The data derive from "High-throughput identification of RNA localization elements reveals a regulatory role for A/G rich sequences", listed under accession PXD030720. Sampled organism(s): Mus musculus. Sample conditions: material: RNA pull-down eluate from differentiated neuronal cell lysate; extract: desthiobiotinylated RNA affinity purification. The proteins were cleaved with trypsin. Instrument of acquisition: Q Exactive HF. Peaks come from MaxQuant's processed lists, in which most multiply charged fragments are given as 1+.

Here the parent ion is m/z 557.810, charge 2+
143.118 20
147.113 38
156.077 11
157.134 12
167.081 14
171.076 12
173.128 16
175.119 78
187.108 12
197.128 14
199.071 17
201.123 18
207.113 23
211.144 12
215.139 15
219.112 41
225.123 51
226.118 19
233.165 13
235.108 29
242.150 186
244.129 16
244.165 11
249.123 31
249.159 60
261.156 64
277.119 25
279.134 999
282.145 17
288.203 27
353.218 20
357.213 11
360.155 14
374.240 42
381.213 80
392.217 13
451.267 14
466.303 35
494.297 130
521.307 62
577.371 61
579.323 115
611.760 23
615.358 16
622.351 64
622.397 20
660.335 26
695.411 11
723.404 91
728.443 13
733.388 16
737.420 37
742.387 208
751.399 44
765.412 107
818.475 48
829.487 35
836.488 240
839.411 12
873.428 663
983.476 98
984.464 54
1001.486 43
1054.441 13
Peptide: IAPLAEGALPY
Probability correct: 0.40
Observed mass: 1113.605 Da
Fragment matches: 279.134 [y2 +PY], 392.217 [y3 +L], 466.303 [b5], 723.404 [b8 +EGA], 836.488 [b9 +L], 818.475 [b9-H2O], 157.134 [a2], 695.411 [a8], 242.150 [internal GAL], 353.218 [internal APLA]